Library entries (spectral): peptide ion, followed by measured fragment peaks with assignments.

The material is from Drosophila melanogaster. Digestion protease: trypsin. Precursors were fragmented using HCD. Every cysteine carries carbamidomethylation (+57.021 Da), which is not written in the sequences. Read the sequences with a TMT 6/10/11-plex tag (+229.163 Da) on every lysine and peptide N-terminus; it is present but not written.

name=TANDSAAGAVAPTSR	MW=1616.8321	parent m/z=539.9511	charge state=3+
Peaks
[101.072, 0.059]
[112.087, 0.071] imm. R-NH3
[115.087, 0.091] AA-CO internal
[116.071, 0.065]
[141.102, 0.085] AP-CO internal
[143.082, 0.072] AA internal
[143.118, 0.130] AV-CO internal
[155.082, 0.107]
[158.093, 0.135] y1-NH3
[169.097, 0.102] AP internal
[171.113, 0.223] AV internal
[175.119, 0.396] y1
[176.160, 0.055]
[181.097, 0.071] PT-H2O internal
[185.056, 0.116]
[189.087, 0.049] TS internal
[199.108, 0.109] PT internal
[200.103, 0.179] AAG internal
[202.119, 0.115]
[212.026, 0.071]
[212.042, 0.073]
[212.047, 0.070]
[228.134, 0.146] GAV internal
[230.170, 0.278] whole tag
[230.630, 0.068] y4^2+
[245.125, 0.127] y2-NH3
[262.151, 0.081] y2
[268.129, 0.105]
[299.172, 0.064] AGAV internal
[303.166, 0.068]
[303.223, 0.085] a1
[331.218, 0.325] b1
[342.164, 0.049]
[346.172, 0.070] y3-NH3
[350.677, 0.165]
[363.199, 0.136] y3
[374.260, 0.047] a2
[386.196, 0.095]
[400.219, 0.066]
[402.255, 0.291] b2
[425.214, 0.062]
[442.241, 0.070] y4-H2O
[443.225, 0.347] y4-NH3
[460.251, 0.538] y4
[514.262, 0.079] y5-NH3
[516.298, 0.456] b3
[531.289, 0.557] y5
[559.341, 0.062]
[594.272, 0.063]
[630.357, 0.296] y6
[631.325, 1.000] b4
[662.314, 0.047]
[690.362, 0.123] a5
[700.347, 0.580] b5-H2O
[701.394, 0.097] y7
[718.358, 0.417] b5
[743.390, 0.049]
[758.416, 0.330] y8
[761.399, 0.128] a6
[771.385, 0.061] b6-H2O
[789.395, 0.304] b6
[829.453, 0.089] y9
[860.432, 0.058] b7
[917.453, 0.149] b8
Estimated confidence: near certain

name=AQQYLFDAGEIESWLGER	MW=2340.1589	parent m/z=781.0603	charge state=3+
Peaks
[110.072, 0.152]
[115.087, 0.072]
[116.071, 0.075]
[120.081, 0.898] imm. F
[136.076, 1.000] imm. Y
[141.103, 0.071]
[158.093, 0.086] y1-NH3
[159.077, 0.063] DA-CO internal
[159.092, 0.385] imm. W
[169.097, 0.147]
[169.134, 0.062]
[175.119, 0.376] y1
[187.072, 0.173] DA internal
[197.129, 0.076]
[201.124, 0.075]
[213.087, 0.065]
[215.139, 0.129] EI-CO internal
[223.651, 0.067]
[227.854, 0.145]
[227.864, 0.090]
[229.119, 0.056]
[230.170, 0.328] whole tag
[233.165, 0.065] LF-CO internal
[240.135, 0.083]
[243.134, 0.084] EI internal
[261.160, 0.057] LF internal
[263.103, 0.126] FD internal
[301.208, 0.065] b1
[327.130, 0.062]
[344.158, 0.071] y3-NH3
[346.701, 0.081]
[360.699, 0.111]
[361.184, 0.125] y3
[376.275, 0.091]
[416.233, 0.056]
[417.239, 0.103]
[429.267, 0.211] b2
[446.293, 0.093]
[474.266, 0.080] y4
[529.329, 0.057] a3
[557.325, 0.774] b3
[570.308, 0.079]
[641.346, 0.192]
[650.360, 0.073]
[660.349, 0.131] y5
[692.393, 0.192] a4
[717.407, 0.064]
[720.390, 0.644] b4
[747.380, 0.199] y6
[797.431, 0.055]
[803.409, 0.073]
[825.432, 0.155]
[833.472, 0.369] b5
[876.422, 0.235] y7
[914.105, 0.056]
[989.506, 0.213] y8
[1070.661, 0.069]
[1095.569, 0.102] b7
[1117.915, 0.055]
[1145.407, 0.060]
[1175.576, 0.152] y10
[1310.194, 0.055]
[1509.691, 0.057]
[2239.588, 0.060]
Estimated confidence: near certain

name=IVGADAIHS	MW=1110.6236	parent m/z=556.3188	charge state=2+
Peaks
[110.072, 1.000] imm. H
[112.087, 0.023]
[115.087, 0.020]
[116.071, 0.015]
[120.081, 0.020]
[136.076, 0.088]
[138.066, 0.031]
[156.077, 0.068]
[158.093, 0.027]
[159.092, 0.023]
[166.062, 0.023]
[175.119, 0.076]
[176.160, 0.015]
[186.088, 0.012]
[186.153, 0.014]
[187.072, 0.012] AD internal
[188.071, 0.018]
[188.160, 0.011]
[209.104, 0.011]
[225.099, 0.191] y2-H2O
[227.859, 0.016]
[230.170, 0.197] whole tag
[243.109, 0.248] y2
[245.125, 0.010]
[248.182, 0.021]
[301.245, 0.013]
[315.260, 0.065] a1
[316.131, 0.013]
[317.203, 0.018]
[338.183, 0.011] y3-H2O
[343.162, 0.011] VGAD internal
[343.255, 0.178] b1
[344.214, 0.014]
[398.731, 0.015]
[402.257, 0.013]
[430.251, 0.041]
[442.324, 0.077] b2
[443.285, 0.012]
[459.277, 0.020]
[463.252, 0.043]
[487.309, 0.025]
[499.345, 0.073] b3
[542.388, 0.024] a4
[543.336, 0.026]
[547.316, 0.017] p-H2O^2+
[570.383, 0.054] b4
[587.411, 0.012]
[600.394, 0.025]
[613.425, 0.024]
[684.407, 0.013]
[685.410, 0.712] b5
[687.426, 0.033]
[728.452, 0.065] a6
[756.448, 0.391] b6
[761.415, 0.011]
[767.369, 0.013]
[768.367, 0.014]
[841.535, 0.047] a7
[869.534, 0.039] b7
[882.473, 0.012]
[954.442, 0.018]
[954.515, 0.013]
[956.522, 0.018]
[957.519, 0.024]
Estimated confidence: near certain

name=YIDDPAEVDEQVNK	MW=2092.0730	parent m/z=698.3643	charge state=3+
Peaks
[101.071, 0.038] imm. Q
[102.055, 0.085] imm. E
[106.119, 0.039]
[116.071, 0.053]
[136.076, 0.032] imm. Y
[141.102, 0.047] PA-CO internal
[158.093, 0.031]
[169.097, 0.050] PA internal
[175.119, 0.153]
[176.160, 0.029]
[182.129, 0.039]
[183.113, 0.104]
[186.153, 0.035]
[187.108, 0.046] VD-CO internal
[188.160, 0.063]
[196.060, 0.031]
[201.087, 0.034] AE internal
[201.124, 0.028]
[211.108, 0.033]
[215.103, 0.068] VD internal
[217.082, 0.080] DE-CO internal
[221.096, 0.204]
[229.167, 0.032]
[230.170, 0.680] whole tag
[230.177, 0.101]
[239.106, 0.098]
[240.098, 0.081]
[244.093, 0.026]
[245.077, 0.094] DE internal
[248.182, 0.028]
[251.189, 0.026]
[269.125, 0.037]
[298.140, 0.069] PAE internal
[324.134, 0.025]
[326.135, 0.048]
[365.238, 0.097] a1
[373.136, 0.028] DEQ internal
[373.159, 0.396]
[376.276, 0.167] y1
[393.233, 0.201] b1
[417.162, 0.038]
[473.293, 0.051] y2-NH3
[474.183, 0.070]
[480.267, 0.029]
[490.319, 0.352] y2
[492.193, 0.040]
[506.318, 0.121] b2
[517.189, 0.056]
[589.388, 0.146] y3
[608.325, 0.049]
[621.345, 0.248] b3
[664.388, 0.046]
[717.446, 0.036] y4
[718.362, 0.036] b4-H2O
[735.369, 0.047]
[736.372, 1.000] b4
[760.294, 0.027]
[833.425, 0.074] b5
[876.469, 0.054] a6
[904.462, 0.091] b6
[1005.511, 0.048] a7
[1033.505, 0.110] b7
[1238.624, 0.029]
[1240.636, 0.026]
Estimated confidence: near certain

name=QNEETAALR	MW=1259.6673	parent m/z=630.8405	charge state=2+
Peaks
[102.055, 0.116] imm. E
[106.114, 0.105]
[106.116, 0.087]
[112.087, 0.102] imm. R-NH3
[115.087, 0.088]
[116.071, 0.103]
[133.657, 0.073]
[137.484, 0.068]
[138.600, 0.103]
[156.114, 0.116]
[157.133, 0.110] AL-CO internal
[158.092, 0.292] y1-NH3
[160.741, 0.099]
[173.150, 0.073]
[175.119, 1.000] y1
[176.160, 0.084]
[185.128, 0.074] AL internal
[188.160, 0.188]
[190.067, 0.080]
[199.071, 0.070]
[200.103, 0.121]
[210.266, 0.079]
[212.243, 0.117]
[212.254, 0.219]
[212.258, 0.079]
[212.263, 0.429]
[212.269, 0.226]
[213.087, 0.155] ET-H2O internal
[217.593, 0.069]
[229.790, 0.073]
[230.170, 0.609] whole tag
[231.098, 0.084] ET internal
[232.749, 0.072]
[244.093, 0.148] NE internal
[244.129, 0.088] TAA internal
[258.109, 0.088]
[269.139, 0.078]
[271.177, 0.176] y2-NH3
[271.655, 0.081]
[325.339, 0.072]
[330.233, 0.142] a1
[354.458, 0.070]
[355.125, 0.083]
[358.229, 0.279] b1
[430.277, 0.098] y4
[444.277, 0.076] a2
[461.162, 0.074]
[472.272, 0.239] b2
[510.364, 0.072]
[531.325, 0.271] y5
[573.319, 0.112] a3
[601.313, 0.308] b3
[658.681, 0.074]
[730.359, 0.372] b4
[803.410, 0.117] a5
[813.393, 0.069] b5-H2O
[831.407, 0.323] b5
[886.428, 0.126] y8-NH3
[902.446, 0.159] b6
[1085.524, 0.095]
[1102.546, 0.106]
[1103.546, 0.148]
[1105.562, 0.122]
[1106.552, 0.089]
Estimated confidence: near certain

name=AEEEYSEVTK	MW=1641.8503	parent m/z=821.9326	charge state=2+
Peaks
[110.071, 0.150]
[120.081, 0.410]
[136.076, 0.281] imm. Y
[147.113, 0.198]
[158.093, 0.080]
[159.092, 0.124]
[173.150, 0.107]
[175.119, 0.267]
[185.056, 0.097]
[217.082, 0.090]
[226.119, 0.155]
[230.170, 1.000] whole tag
[244.129, 0.098]
[261.156, 0.112]
[266.150, 0.083]
[273.213, 0.104] a1
[287.192, 0.107]
[301.208, 0.140] b1
[314.098, 0.300]
[330.234, 0.124]
[358.229, 0.110]
[376.276, 0.304] y1
[385.136, 0.272]
[403.147, 0.153]
[427.251, 0.345]
[430.251, 0.135] b2
[445.261, 0.101]
[477.325, 0.162] y2
[492.278, 0.079]
[516.298, 0.098]
[549.841, 0.118]
[559.293, 0.143] b3
[576.391, 0.117] y3
[587.335, 0.137]
[658.372, 0.149]
[660.342, 0.095] a4
[688.337, 0.211] b4
[715.396, 0.258]
[731.326, 0.139]
[772.891, 0.375]
[781.897, 0.416]
[792.468, 0.123] y5
[811.360, 0.079]
[834.469, 0.091]
[835.473, 0.111]
[851.400, 0.140] b5
[862.462, 0.114]
[872.432, 0.087]
[878.392, 0.154]
[886.497, 0.090]
[938.430, 0.105] b6
[955.534, 0.077] y6
[973.476, 0.111]
[1034.480, 0.121]
[1067.473, 0.238] b7
[1095.551, 0.127]
[1098.671, 0.089]
[1099.679, 0.113]
[1117.529, 0.114]
[1118.530, 0.338]
[1166.547, 0.130] b8
[1390.659, 0.082]
[1487.754, 0.132]
[1488.745, 0.209]
Estimated confidence: near certain